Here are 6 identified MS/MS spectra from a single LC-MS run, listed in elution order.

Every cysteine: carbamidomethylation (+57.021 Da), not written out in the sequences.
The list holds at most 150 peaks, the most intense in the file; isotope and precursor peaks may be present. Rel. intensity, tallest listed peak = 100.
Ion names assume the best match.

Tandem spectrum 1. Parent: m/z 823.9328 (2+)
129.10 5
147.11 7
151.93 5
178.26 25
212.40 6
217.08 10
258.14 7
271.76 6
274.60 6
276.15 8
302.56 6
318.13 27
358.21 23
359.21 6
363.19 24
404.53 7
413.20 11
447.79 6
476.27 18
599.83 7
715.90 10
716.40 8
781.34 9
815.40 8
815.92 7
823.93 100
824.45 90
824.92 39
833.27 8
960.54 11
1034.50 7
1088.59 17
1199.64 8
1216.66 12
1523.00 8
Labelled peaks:
129.10 → y1-H2O
147.11 → y1
217.08 → b2
258.14 → y2-H2O
276.15 → y2
318.13 → b3
363.19 → y3
413.20 → b4-H2O
476.27 → y4
599.83 → y10-H2O 2+
715.90 → y12 2+
716.40 → y12 2+ M+1
815.40 → y7-NH3
823.93 → precursor 2+
960.54 → y8
1088.59 → y9
1199.64 → y10-NH3
1216.66 → y10
Best match: SETLQQKDQILSEK - confident
Monoisotopic mass: 1645.8523 Da; Precursor error: -0.7 ppm; Backbone bonds with an ion: 9 of 13; Protein match: Microtubule-associated protein 1A (Map1a, Q9QYR6); Location: 1349-1362; Order not shown by the fragments: S1-E2, K7-I10

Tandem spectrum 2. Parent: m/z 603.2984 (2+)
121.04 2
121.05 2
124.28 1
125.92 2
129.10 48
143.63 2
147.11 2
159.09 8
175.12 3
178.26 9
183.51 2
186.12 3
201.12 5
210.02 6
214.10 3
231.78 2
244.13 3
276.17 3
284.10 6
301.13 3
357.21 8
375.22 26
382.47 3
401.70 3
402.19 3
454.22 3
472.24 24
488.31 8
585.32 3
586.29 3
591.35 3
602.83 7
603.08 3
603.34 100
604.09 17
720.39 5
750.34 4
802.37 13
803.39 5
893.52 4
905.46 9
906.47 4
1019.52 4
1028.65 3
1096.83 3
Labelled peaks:
159.09 → W immonium
175.12 → y1
276.17 → y2
284.10 → b2-NH3
301.13 → b2
591.35 → y5
720.39 → y6
905.46 → y8
906.47 → y8 M+1
1019.52 → y9
Best match: WNGQETTLTR - confident
Monoisotopic mass: 1204.5836 Da; Precursor error: -1.2 ppm; Backbone bonds with an ion: 6 of 9; Protein match: Fatty acid-binding protein, heart (Fabp3, P11404); Location: 98-107; Order not shown by the fragments: G3-Q4, T6-L8

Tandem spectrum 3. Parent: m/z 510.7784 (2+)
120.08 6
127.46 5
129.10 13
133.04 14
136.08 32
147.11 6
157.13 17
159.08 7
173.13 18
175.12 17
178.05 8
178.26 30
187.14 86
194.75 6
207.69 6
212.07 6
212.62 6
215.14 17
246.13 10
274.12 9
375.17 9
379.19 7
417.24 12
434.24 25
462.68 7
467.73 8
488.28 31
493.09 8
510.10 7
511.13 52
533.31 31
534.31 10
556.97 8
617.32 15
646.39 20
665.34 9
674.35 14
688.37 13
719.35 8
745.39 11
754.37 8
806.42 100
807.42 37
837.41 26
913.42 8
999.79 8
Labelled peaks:
133.04 → C(cam) immonium
159.08 → internal TG
175.12 → y1
187.14 → a2
215.14 → b2
246.13 → internal IC-CO
274.12 → internal IC
375.17 → b3
434.24 → y4
533.31 → y5
534.31 → y5 M+1
646.39 → y6
688.37 → b6
745.39 → b7
806.42 → y7
807.42 → y7 M+1
Best match: TICLVTGTR - confident
Monoisotopic mass: 1019.5434 Da; Precursor error: -1.1 ppm; Backbone bonds with an ion: 7 of 8; Protein match: Protein FAM234B (Fam234b, Q8BYI8); Location: 224-232; Order not shown by the fragments: T1-I2

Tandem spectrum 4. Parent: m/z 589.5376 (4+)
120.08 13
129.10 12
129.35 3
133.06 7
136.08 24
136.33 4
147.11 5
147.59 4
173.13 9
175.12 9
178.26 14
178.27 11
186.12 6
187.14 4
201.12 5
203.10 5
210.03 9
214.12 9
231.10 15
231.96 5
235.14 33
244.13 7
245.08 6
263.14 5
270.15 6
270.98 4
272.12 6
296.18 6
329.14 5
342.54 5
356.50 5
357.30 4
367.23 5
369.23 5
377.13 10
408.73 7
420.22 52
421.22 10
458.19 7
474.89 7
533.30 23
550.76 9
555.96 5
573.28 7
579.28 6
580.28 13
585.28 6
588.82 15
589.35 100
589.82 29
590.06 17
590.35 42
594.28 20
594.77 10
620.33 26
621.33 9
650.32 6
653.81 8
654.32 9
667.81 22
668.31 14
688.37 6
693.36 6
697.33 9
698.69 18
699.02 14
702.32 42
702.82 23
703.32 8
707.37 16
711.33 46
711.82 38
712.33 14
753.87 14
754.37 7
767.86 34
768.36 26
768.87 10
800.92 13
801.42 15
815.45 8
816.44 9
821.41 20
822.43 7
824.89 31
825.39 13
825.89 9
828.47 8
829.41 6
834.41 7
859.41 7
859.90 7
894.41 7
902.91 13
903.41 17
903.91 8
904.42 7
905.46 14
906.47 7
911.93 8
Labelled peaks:
120.08 → F immonium
173.13 → internal SL-CO
175.12 → y1
201.12 → internal SL
244.13 → internal GVS
296.18 → b3-NH3
420.22 → y4
533.30 → y5
550.76 → b10 2+
579.28 → b16 3+
585.28 → precursor-NH3 4+
594.28 → b11 2+
620.33 → y6
667.81 → b12 2+
668.31 → b12 2+ M+1
702.32 → b13-H2O 2+
702.82 → b13-H2O 2+ M+1
703.32 → b13-H2O 2+ M+2
707.37 → y7
711.33 → b13 2+
711.82 → b13 2+ M+1
712.33 → b13 2+ M+2
767.86 → b14 2+
768.36 → b14 2+ M+1
768.87 → b14 2+ M+2
821.41 → y8
824.89 → b15 2+
825.39 → b15 2+ M+1
825.89 → b15 2+ M+2
859.41 → b16-H2O 2+
902.91 → b17-H2O 2+
903.41 → b17-NH3 2+
911.93 → b17 2+
Best match: RGVSGDREENSFSLNSSISSAR - fairly confident
Monoisotopic mass: 2354.1211 Da; Precursor error: +0.1 ppm; Backbone bonds with an ion: 10 of 21; Protein match: Microtubule-associated protein 2 (Map2, P20357); Location: 1557-1578; Order not shown by the fragments: R1-N10, S19-A21

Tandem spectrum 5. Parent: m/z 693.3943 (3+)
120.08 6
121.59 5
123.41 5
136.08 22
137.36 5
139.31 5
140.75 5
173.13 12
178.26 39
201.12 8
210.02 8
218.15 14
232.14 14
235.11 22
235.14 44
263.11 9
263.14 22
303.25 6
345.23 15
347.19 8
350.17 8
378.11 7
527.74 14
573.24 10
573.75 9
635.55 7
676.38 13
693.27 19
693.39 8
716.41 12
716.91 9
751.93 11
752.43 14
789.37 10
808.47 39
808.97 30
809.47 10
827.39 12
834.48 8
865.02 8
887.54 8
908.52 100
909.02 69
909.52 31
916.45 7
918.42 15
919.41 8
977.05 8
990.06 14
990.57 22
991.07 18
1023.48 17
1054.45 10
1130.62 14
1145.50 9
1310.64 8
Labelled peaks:
136.08 → Y immonium
201.12 → y2-NH3
218.15 → y2
235.14 → a2
263.14 → b2
347.19 → y3
350.17 → b3
716.41 → y13 2+
716.91 → y13 2+ M+1
751.93 → y14 2+
752.43 → y14 2+ M+1
808.47 → y15 2+
808.97 → y15 2+ M+1
809.47 → y15 2+ M+2
865.02 → y16 2+
908.52 → y17 2+
909.02 → y17 2+ M+1
990.06 → y18 2+
990.57 → y18 2+ M+1
991.07 → y18 2+ M+2
Best match: VYSILASTLKDEGKLLEAK - confident
Monoisotopic mass: 2077.1671 Da; Precursor error: -2.9 ppm; Backbone bonds with an ion: 8 of 18; Protein match: WD repeat-containing protein 1 (Wdr1, O88342); Location: 471-489; Order not shown by the fragments: S7-L16, A18-K19

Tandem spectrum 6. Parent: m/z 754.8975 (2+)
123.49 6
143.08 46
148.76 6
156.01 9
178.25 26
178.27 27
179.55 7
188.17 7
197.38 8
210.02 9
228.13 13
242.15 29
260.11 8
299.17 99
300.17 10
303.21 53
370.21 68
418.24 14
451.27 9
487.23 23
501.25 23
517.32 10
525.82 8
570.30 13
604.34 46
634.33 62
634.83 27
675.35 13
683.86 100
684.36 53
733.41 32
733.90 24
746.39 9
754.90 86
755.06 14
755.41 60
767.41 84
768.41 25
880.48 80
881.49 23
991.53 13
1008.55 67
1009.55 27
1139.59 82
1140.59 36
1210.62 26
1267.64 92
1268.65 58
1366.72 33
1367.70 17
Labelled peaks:
242.15 → b2
370.21 → b3
501.25 → b4
570.30 → y9 2+
634.33 → y10 2+
634.83 → y10 2+ M+1
746.39 → precursor-NH3 2+
991.53 → y8-NH3
1008.55 → y8
1009.55 → y8 M+1
1139.59 → y9
1140.59 → y9 M+1
1267.64 → y10
1268.65 → y10 M+1
Best match: QLQMKTQQQFTK - fairly confident
Monoisotopic mass: 1507.7817 Da; Precursor error: -0.8 ppm; Backbone bonds with an ion: 3 of 11; Order not shown by the fragments: Q1-L2, K5-K12

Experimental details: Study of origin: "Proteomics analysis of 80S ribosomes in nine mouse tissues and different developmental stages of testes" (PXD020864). The sample was prepared from Mus musculus. Sample details: material: brain; time: adult; extract: 80S ribosome (monosome) proteins. Digestion enzyme: trypsin. MS2 spectra: HCD, acquired on Orbitrap Fusion Lumos.